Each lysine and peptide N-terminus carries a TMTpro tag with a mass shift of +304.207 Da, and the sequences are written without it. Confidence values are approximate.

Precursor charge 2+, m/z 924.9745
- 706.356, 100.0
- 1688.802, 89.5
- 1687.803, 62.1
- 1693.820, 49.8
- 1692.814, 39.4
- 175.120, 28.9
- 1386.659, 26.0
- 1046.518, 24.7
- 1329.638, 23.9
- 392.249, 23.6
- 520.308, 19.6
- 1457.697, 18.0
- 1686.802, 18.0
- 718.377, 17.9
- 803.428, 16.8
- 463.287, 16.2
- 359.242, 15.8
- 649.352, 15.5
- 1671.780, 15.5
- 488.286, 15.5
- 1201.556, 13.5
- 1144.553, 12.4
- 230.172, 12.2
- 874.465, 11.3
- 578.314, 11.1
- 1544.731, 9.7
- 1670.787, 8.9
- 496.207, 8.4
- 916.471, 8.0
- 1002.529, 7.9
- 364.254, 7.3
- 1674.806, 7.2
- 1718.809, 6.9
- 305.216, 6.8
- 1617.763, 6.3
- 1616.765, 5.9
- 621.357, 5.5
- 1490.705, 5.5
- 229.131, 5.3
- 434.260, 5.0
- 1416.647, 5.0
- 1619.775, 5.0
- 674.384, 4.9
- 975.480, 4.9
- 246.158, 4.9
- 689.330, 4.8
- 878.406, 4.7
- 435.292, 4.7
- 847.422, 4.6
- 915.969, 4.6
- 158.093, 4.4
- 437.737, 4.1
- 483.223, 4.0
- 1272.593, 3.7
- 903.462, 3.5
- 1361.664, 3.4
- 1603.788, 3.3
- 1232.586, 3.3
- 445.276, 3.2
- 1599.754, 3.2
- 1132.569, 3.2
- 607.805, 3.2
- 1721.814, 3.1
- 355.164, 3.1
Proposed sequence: SAGPGEAQETEELAR
ID confidence: 0.99
Mods: only the fixed ones; Molecular formula: C70[13C]7H126N20[15N]2O30; Precursor mass error: +8.6 ppm; Share of listed intensity explained: 39%; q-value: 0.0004; From protein: Cadherin EGF LAG seven-pass G-type receptor 2 (Celsr2, Q9R0M0); Organism: Mus musculus; Observed mass: 1847.934 Da; Residues the ladder does not order: T10-E11
Annotation: 175.12 [y1], 1386.66 [y13], 1046.52 [y9], 1329.64 [y12], 392.25 [b1], 520.31 [b3], 1457.70 [y14], 718.38 [y6], 803.43 [b6], 463.29 [b2], 359.24 [y3], 488.29 [y4], 874.47 [b7], 916.47 [precursor-H2O++ M+1], 1002.53 [b8], 364.25 [a1], 305.22 [cleaved tag], 1490.71 [b12], 229.13 [y2-NH3], 674.38 [b5], 975.48 [y8], 246.16 [y2], 435.29 [a2], 847.42 [y7], 915.97 [precursor-H2O++], 158.09 [y1-NH3], 483.22 [internal PGEAQ], 1361.66 [b11], 1603.79 [b13], 1232.59 [y11], 445.28 [b2-H2O], 355.16 [internal PGEA]

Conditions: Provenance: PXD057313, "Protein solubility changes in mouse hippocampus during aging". Source organism: Mus musculus. The sample: run type: fraction series; material: hippocampus; fraction: 7. The digest was prepared with trypsin. Measured on Orbitrap Exploris 480 (HCD).